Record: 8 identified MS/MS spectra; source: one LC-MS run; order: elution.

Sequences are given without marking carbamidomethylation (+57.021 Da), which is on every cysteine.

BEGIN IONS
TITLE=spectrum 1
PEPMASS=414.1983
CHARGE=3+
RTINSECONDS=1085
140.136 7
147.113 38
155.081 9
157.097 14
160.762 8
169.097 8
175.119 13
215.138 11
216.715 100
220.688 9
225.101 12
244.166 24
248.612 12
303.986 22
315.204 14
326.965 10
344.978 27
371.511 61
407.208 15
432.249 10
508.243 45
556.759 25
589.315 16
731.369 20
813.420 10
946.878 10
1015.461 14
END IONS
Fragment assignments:
| m/z | ion |
|---|---|
| 147.113 | y1 |
| 589.315 | y5 |
| 813.420 | y7 |
| 407.208 | y7²⁺ |
| 1015.461 | y9 |
| 508.243 | y9²⁺ |
| 556.759 | y10²⁺ |
| 371.511 | y10³⁺ |
Putative peptide: GAPSDSHEALEK
Confidence: 90%
Cleavages seen: 5 of 11 | Protein match: TRIO and F-actin binding protein (TRIOBP, F6RV75) | Residues: 343-354 | Precursor neutral mass: 1239.573 Da

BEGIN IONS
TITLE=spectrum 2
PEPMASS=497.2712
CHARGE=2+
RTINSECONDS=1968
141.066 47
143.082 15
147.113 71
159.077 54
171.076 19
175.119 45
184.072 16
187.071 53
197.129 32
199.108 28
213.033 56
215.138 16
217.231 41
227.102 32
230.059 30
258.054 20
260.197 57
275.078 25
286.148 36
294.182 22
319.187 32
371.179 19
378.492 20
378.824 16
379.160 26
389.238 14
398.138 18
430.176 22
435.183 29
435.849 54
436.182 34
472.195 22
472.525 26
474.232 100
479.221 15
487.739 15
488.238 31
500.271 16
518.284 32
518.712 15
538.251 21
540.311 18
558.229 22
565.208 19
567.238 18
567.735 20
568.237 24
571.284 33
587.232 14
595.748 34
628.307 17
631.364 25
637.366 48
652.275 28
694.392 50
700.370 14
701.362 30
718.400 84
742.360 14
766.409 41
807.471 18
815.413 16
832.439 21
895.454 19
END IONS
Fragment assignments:
| m/z | ion |
|---|---|
| 147.113 | y1 |
| 540.311 | y5 |
| 637.366 | y6 |
| 319.187 | y6²⁺ |
| 694.392 | y7 |
| 807.471 | y8 |
| 187.071 | b2 |
| 159.077 | a2 |
Putative peptide: GELGPPQAPK
Confidence: 99%
Cleavages seen: 5 of 9 | Protein match: Epithelial stromal interaction 1 (EPSTI1, A0AAA9TSQ8) | Residues: 29-38 | Precursor neutral mass: 992.528 Da

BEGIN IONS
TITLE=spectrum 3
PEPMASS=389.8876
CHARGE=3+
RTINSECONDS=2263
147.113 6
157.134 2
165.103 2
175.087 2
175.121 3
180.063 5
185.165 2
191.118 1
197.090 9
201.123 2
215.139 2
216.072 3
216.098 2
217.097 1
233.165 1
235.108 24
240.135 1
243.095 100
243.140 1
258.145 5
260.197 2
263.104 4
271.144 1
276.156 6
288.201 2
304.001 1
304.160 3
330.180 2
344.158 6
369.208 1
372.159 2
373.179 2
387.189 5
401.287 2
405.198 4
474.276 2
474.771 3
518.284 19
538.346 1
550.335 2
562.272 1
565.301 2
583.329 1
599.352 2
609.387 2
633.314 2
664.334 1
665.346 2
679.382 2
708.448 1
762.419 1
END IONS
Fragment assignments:
| m/z | ion |
|---|---|
| 175.121 | y1 |
| 288.201 | y2 |
| 401.287 | y3 |
| 538.346 | y4 |
| 609.387 | y5 |
| 708.448 | y6 |
| 474.276 | y8-H2O²⁺ |
| 474.771 | y8-NH3²⁺ |
Putative peptide: TTQEVAHILR
Confidence: 90%
Cleavages seen: 6 of 9 | Protein match: D-2-hydroxyglutarate dehydrogenase, mitochondrial (D2HGDH, Q1JPD3) | Residues: 131-140 | Precursor neutral mass: 1166.641 Da

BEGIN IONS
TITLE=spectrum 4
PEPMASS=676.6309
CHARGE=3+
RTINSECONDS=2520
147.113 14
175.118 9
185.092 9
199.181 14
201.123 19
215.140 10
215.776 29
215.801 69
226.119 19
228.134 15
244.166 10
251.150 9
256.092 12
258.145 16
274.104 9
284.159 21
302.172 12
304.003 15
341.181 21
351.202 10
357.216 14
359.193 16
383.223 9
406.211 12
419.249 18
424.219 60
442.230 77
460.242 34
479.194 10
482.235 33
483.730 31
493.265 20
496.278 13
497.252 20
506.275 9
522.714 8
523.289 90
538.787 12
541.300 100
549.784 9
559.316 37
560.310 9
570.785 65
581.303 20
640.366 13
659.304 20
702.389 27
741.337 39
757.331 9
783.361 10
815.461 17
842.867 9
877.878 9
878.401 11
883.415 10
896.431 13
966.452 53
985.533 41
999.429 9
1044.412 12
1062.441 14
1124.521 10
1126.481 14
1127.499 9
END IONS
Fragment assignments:
| m/z | ion |
|---|---|
| 175.118 | y1 |
| 482.235 | y4 |
| 581.303 | y5 |
| 741.337 | y6 |
| 966.452 | y8 |
| 483.730 | y8²⁺ |
| 1124.521 | y10 |
| 877.878 | y16²⁺ |
| 274.104 | b3 |
| 757.331 | b8 |
| 1062.441 | b11 |
| 256.092 | b3-H2O |
| 479.194 | b10-H2O²⁺ |
| 1044.412 | b11-H2O |
| 522.714 | b11-H2O²⁺ |
Putative peptide: DGTAGAHFM[+15.9949]ASPQCVGYSR
Confidence: 90%
Cleavages seen: 8 of 18 | Precursor neutral mass: 2026.871 Da

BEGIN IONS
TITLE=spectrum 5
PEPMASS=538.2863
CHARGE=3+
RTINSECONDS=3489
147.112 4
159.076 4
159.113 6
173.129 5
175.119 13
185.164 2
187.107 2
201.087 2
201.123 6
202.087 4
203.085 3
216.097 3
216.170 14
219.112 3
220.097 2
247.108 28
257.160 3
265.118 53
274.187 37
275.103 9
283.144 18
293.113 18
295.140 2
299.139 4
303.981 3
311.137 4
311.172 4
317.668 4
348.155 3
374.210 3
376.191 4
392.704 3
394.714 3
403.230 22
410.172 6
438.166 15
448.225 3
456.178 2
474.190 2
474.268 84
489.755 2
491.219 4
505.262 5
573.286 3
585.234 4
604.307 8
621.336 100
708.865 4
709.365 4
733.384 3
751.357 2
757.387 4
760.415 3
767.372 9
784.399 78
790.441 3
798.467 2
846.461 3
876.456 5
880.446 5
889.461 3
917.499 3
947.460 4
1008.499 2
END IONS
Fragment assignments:
| m/z | ion |
|---|---|
| 175.119 | y1 |
| 376.191 | y3 |
| 491.219 | y4 |
| 604.307 | y5 |
| 767.372 | y6 |
| 880.446 | y7 |
| 1008.499 | y8 |
| 573.286 | y9²⁺ |
| 708.865 | y12²⁺ |
| 757.387 | y13²⁺ |
| 505.262 | y13³⁺ |
| 474.190 | y4-NH3 |
| 709.365 | y12²⁺ 13C |
Putative peptide: VPSAIHQLYLDSNR
Confidence: 90%
Cleavages seen: 10 of 13 | Protein match: Prolargin (PRELP, Q9GKN8) | Residues: 239-252 | Precursor neutral mass: 1611.837 Da
Probable co-eluting peptide: EYYFAEVR/2 at m/z 538.76, with y2 274.187, b2 293.113, y3 403.230, b3 456.178, y4 474.268, y5 621.336, y6 784.399, y7 947.460

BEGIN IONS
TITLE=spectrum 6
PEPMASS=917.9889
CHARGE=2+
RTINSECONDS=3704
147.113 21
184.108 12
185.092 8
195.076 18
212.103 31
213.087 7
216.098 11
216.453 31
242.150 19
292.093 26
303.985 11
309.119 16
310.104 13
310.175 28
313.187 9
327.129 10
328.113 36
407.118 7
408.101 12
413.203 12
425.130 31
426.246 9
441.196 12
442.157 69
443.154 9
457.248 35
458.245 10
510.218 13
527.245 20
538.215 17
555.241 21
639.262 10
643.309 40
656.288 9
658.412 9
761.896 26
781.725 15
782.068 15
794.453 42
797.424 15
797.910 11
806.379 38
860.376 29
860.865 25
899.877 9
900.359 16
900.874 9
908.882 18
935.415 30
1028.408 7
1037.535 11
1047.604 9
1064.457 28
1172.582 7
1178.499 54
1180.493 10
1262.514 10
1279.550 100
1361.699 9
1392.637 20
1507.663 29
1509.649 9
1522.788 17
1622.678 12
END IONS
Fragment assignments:
| m/z | ion |
|---|---|
| 426.246 | y4 |
| 794.453 | y8 |
| 1037.535 | y10 |
| 1522.788 | y15 |
| 761.896 | y15²⁺ |
| 242.150 | b2 |
| 313.187 | b3 |
Putative peptide: LQAPSTSLQDPGTLGPPR
Confidence: 90%
Cleavages seen: 5 of 17 | Protein match: Echinoderm microtubule-associated protein-like 3 (EML3, F6RJ80) | Residues: 68-85 | Precursor neutral mass: 1833.963 Da

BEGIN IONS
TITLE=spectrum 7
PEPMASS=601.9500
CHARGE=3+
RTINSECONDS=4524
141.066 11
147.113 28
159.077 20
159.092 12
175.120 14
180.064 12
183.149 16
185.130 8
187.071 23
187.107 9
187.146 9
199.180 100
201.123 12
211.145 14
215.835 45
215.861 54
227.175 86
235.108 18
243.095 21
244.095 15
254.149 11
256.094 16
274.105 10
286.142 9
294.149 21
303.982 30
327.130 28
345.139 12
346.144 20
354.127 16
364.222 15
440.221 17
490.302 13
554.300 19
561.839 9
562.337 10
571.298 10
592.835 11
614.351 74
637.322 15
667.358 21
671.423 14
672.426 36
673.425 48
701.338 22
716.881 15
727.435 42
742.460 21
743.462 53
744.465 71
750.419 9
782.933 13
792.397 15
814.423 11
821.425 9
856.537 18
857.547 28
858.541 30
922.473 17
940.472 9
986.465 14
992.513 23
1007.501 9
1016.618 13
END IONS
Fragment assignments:
| m/z | ion |
|---|---|
| 147.113 | y1 |
| 294.149 | y2 |
| 554.300 | y4 |
| 701.338 | y5 |
| 814.423 | y6 |
| 986.465 | y8 |
| 227.175 | b2 |
| 490.302 | y4-CH4SO |
| 750.419 | y6-CH4SO |
| 922.473 | y8-CH4SO |
| 199.180 | a2 |
| 286.142 | internal GDL |
| 345.139 | internal GATD |
Putative peptide: IIGATDSCGDLM[+15.9949]FLM[+15.9949]K
Confidence: 99%
Cleavages seen: 7 of 15 | Precursor neutral mass: 1802.828 Da

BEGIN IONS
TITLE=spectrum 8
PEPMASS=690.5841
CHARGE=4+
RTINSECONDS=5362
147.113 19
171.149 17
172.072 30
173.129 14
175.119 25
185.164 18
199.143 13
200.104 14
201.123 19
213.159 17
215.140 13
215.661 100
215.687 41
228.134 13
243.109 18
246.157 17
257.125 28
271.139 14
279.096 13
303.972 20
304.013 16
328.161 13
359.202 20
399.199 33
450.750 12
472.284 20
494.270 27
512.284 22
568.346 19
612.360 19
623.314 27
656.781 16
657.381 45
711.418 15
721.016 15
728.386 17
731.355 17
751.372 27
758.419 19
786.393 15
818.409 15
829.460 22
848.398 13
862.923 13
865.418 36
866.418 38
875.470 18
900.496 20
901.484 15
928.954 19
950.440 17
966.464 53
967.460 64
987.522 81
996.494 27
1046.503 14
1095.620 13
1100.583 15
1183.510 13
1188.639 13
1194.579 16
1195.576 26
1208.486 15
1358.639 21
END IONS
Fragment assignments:
| m/z | ion |
|---|---|
| 147.113 | y1 |
| 758.419 | y6 |
| 829.460 | y7 |
| 900.496 | y8 |
| 450.750 | y8²⁺ |
| 987.522 | y9 |
| 494.270 | y9²⁺ |
| 172.072 | b2 |
| 243.109 | b3 |
| 1183.510 | b12 |
| 656.781 | b13²⁺ |
| 228.134 | internal AVG |
Putative peptide: NGANEGFHEAVGEIM[+15.9949]SLSAATPHYLK
Confidence: 90%
Cleavages seen: 9 of 25 | Protein match: Angiotensin-converting enzyme 2 (ACE2, Q58DD0) | Residues: 393-418 | Precursor neutral mass: 2758.307 Da
Probable co-eluting peptide: GAQAAIVVYDITNQETFAR/3 at m/z 689.69, with y1 175.119, y2 246.157, b3 257.125, b4 328.161, b5 399.199, b6 512.284, y5 623.314, y6 751.372, y7 865.418, y8 966.464, y10 1194.579

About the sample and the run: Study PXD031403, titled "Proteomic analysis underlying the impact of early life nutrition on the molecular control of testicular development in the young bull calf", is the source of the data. The sample was obtained from Bos taurus. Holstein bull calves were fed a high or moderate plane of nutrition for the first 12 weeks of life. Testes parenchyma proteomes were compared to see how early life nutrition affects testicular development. Experimental condition: material: testes parenchyma. Peptides were produced with trypsin as the protease. Spectra from Q Exactive, fragmentation method HCD.